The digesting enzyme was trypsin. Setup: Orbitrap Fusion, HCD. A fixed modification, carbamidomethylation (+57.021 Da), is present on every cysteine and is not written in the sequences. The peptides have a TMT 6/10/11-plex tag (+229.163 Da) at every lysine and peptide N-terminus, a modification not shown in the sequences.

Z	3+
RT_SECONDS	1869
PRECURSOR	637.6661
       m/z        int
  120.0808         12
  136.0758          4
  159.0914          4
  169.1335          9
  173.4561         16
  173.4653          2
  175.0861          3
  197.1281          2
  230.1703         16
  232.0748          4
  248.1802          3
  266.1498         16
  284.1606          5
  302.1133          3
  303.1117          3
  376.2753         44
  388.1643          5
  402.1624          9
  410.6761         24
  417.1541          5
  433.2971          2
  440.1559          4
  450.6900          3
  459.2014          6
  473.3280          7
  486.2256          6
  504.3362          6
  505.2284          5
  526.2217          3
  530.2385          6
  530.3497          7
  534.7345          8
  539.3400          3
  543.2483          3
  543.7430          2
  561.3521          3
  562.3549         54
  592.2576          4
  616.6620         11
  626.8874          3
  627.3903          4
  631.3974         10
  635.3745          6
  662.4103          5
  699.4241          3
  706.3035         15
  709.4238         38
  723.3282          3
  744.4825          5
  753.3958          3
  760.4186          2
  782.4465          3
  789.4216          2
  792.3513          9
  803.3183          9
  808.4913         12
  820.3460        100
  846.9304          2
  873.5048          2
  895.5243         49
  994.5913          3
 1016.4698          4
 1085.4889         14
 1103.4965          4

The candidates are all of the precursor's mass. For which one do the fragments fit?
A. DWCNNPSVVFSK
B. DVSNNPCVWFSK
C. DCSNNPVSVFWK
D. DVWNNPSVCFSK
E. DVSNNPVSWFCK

Candidate C: DCSNNPVSVFWK. How many b and y ions match? 2 for A, 3 for B, 12 for C, 1 for D and 1 for E.

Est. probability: 0.99
Matched peaks: 120.0808 [F immonium]; 159.0914 [W immonium]; 169.1335 [internal PV-CO]; 197.1281 [internal PV]; 230.1703 [intact tag]; 266.1498 [internal PVS-H2O]; 284.1606 [internal PVS]; 376.2753 [y1]; 505.2284 [b2]; 562.3549 [y2]; 592.2576 [b3]; 706.3035 [b4]; 709.4238 [y3]; 792.3513 [a5]; 803.3183 [b5-NH3]; 808.4913 [y4]; 820.3460 [b5]; 895.5243 [y5]; 994.5913 [y6]; 1016.4698 [b7]; 1085.4889 [b8-H2O]; 1103.4965 [b8]